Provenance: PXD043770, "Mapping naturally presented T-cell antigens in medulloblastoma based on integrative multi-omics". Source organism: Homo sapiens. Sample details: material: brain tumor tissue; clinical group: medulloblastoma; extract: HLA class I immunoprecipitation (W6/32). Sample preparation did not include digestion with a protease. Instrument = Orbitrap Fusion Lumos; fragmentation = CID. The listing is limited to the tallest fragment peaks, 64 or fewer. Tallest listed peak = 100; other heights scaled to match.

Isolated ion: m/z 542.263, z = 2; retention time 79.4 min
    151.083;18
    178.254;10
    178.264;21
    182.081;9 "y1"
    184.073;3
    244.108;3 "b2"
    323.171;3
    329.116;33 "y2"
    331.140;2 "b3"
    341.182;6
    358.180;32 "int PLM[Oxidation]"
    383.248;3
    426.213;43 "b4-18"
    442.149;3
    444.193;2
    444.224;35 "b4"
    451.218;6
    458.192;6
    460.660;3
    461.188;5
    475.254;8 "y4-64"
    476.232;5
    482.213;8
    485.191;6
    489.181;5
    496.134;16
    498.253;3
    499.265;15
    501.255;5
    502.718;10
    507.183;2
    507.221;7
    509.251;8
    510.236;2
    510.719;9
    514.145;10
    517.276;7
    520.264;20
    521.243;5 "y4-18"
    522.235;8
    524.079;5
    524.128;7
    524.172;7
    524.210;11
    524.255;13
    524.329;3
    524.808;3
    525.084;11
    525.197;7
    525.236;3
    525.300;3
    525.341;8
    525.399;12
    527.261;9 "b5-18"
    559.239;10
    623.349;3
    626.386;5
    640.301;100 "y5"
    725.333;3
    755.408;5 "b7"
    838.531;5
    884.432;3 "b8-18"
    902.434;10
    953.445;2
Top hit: GWSITPLM[Oxidation]Y 50%; or GWSITPIM[Oxidation]Y 50%
Neutral mass: 1082.511 Da